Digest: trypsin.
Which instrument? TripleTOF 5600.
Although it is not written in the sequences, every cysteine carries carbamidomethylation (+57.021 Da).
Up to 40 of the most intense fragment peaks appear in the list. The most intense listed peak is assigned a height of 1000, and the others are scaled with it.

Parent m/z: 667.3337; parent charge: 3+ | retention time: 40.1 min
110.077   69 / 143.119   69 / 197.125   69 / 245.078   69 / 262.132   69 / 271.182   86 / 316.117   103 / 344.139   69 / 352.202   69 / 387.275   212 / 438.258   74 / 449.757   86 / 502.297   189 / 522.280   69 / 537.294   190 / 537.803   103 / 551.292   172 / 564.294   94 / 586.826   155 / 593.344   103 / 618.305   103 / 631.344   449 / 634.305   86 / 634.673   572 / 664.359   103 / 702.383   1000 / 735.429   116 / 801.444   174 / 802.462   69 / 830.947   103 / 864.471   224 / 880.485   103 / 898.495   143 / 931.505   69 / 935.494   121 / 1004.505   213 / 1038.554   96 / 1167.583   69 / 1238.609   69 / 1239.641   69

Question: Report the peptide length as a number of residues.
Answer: Number of residues: 19.

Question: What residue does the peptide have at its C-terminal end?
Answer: Arginine, written R.

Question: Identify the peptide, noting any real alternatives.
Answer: AAVTLHAAEAS(+79.97)PVAEDVIR
ID confidence: high, 99%
Runners-up: none close

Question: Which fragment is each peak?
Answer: y6+ (702.383), precursor-H3PO4+++ (634.673), y5+ (631.344), b9+ (864.471), b11-H3PO4+ (1004.505), y3+ (387.275), y4+ (502.297), y7+ (801.444), b12-H3PO4++ (551.292), y8+ (898.495), b10+ (935.494), b8+ (735.429), int. AED (316.117), y16-H3PO4++ (830.947), b6+ (593.344), y8-H2O+ (880.485), y10-H3PO4+ (1038.554), y2-NH3+ (271.182), y8++ (449.757), int. ED (245.078), int. TLH (352.202), y11-H3PO4+ (1167.583)

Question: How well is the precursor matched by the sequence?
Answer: Calculated m/z 667.3331 implies an error of +0.8 ppm.

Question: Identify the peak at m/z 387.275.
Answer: The m/z 387.275 peak is y3+, meaning the last 3 residues (VIR), charge 1+.

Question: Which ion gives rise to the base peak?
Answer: The ion at m/z 702.383 is y6+, corresponding to the last 6 residues (AEDVIR), charge 1+.

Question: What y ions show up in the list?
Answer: y3, y4, y5, y6, y7 and y8.